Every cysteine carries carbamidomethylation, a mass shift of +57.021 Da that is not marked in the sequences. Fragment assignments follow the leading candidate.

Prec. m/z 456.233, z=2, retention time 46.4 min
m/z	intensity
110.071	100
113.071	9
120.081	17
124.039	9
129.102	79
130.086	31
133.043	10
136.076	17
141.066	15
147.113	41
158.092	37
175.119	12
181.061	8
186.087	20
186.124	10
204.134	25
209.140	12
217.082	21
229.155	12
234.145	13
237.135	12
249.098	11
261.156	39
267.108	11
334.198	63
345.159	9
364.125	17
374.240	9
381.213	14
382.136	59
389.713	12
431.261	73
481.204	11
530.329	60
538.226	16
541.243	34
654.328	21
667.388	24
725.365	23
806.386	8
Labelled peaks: 147.113 y1 +K | 204.134 y2 +G | 261.156 y3 +G | 374.240 y4 +L | 431.261 y5 +G | 530.329 y6 +V | 667.388 y7 +H | 334.198 y7^2+ | 382.136 b3 +DEH | 481.204 b4 +V | 538.226 b5 +G | 129.102 y1-18 | 130.086 y1-17 | 186.124 y2-18 | 389.713 y8-18^2+ | 364.125 b3-18 | 217.082 a2 | 209.140 int(HV-28) | 237.135 int(HV) | 249.098 int(EH-18) | 267.108 int(EH) | 110.071 Imm-H
Candidate: DEHVGLGGK
Estimated confidence: 99%
Other possibilities: n/a
Mods: none
Elemental formula: C38H62N12O14
Theoretical neutral mass: 910.4508 Da
Matched intensity: 72%
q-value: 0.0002

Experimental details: Digestion of the proteins employed trypsin. Setup: Orbitrap Exploris 480, HCD.